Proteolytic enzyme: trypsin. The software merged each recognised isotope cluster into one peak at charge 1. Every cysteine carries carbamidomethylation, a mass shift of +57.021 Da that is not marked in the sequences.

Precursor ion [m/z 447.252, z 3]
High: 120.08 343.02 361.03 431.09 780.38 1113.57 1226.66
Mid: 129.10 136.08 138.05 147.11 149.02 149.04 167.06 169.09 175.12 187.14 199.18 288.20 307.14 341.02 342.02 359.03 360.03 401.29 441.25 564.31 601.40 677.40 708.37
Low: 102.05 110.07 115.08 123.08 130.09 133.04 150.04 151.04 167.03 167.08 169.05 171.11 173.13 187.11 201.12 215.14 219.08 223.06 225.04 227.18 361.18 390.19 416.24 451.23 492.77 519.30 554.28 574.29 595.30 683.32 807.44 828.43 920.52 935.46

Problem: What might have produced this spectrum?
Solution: LLERPPDLVCK
ID confidence: 99%
Close rivals: none in contention

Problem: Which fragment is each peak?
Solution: 102.05 is imm. E, 129.10 is y1-18, 130.09 is y1-17, 133.04 is imm. C(cam), 147.11 is y1, 199.18 is a2, 227.18 is b2, 307.14 is y2, 441.25 is prec-18^3, 492.77 is y8^2, 519.30 is y4, 828.43 is y7, 1113.57 is y9, 1226.66 is y10

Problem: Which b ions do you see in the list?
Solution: b2.

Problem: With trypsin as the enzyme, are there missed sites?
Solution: Zero missed sites.

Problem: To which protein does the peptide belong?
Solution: Ubiquitin carboxyl-terminal hydrolase 26 (LOC104240170, A0A1U7XMH0, Nicotiana sylvestris), residues 827 to 837; number of other genes with the same peptide: 1.